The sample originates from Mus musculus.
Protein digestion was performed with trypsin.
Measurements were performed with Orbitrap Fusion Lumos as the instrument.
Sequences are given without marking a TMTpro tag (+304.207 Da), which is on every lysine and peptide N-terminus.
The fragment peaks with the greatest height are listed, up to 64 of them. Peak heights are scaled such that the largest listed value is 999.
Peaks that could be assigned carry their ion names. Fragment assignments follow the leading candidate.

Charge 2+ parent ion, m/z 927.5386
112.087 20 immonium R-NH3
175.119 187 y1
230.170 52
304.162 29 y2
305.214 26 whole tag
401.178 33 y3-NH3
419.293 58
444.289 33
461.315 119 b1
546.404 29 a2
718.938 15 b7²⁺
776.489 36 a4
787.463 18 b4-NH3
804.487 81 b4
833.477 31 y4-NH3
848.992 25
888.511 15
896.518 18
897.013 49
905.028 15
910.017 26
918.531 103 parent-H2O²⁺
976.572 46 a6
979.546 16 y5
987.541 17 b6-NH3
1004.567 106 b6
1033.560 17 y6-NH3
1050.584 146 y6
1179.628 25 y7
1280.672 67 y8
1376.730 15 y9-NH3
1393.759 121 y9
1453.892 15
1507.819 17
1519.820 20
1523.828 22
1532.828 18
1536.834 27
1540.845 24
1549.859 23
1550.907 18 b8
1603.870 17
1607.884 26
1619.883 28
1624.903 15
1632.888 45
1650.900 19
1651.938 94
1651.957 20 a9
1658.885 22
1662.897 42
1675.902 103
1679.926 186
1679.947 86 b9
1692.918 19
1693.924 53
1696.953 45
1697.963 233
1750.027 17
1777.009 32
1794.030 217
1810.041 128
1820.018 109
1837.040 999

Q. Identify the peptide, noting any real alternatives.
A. RITEAEKNER (99%)

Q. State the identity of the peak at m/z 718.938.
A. The peak at m/z 718.938 is b7²⁺: the first 7 residues (RITEAEK), charge 2+.

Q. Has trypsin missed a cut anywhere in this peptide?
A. Missed sites: 2, after R1 and K7.